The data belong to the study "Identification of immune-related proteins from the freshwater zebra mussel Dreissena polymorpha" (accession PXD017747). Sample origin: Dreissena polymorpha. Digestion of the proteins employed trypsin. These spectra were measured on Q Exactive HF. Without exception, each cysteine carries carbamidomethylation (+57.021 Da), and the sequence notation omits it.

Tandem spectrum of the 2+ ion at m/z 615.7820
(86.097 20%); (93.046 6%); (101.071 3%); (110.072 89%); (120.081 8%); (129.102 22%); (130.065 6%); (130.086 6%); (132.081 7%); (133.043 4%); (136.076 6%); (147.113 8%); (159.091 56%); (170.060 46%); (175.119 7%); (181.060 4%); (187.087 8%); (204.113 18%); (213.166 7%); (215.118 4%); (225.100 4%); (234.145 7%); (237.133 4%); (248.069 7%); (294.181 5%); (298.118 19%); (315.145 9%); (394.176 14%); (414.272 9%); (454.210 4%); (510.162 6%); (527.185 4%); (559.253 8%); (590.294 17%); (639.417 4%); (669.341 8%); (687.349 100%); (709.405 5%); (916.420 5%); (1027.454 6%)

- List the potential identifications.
  - WQNDPPVCSK [very high, 99%]

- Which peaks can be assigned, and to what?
  101.071 imm Q; 129.102 y1-H2O; 130.086 y1-NH3; 133.043 imm C(cam); 147.113 y1; 159.091 imm W; 234.145 y2; 248.069 internal-CS; 294.181 internal-PPV; 298.118 b2-NH3; 315.145 b2; 394.176 y3; 454.210 internal-PPVC; 527.185 b4-NH3; 590.294 y5; 669.341 y6-H2O; 687.349 y6; 916.420 y8; 1027.454 y9-NH3

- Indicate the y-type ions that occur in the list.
  y1, y2, y3, y5, y6 and y8.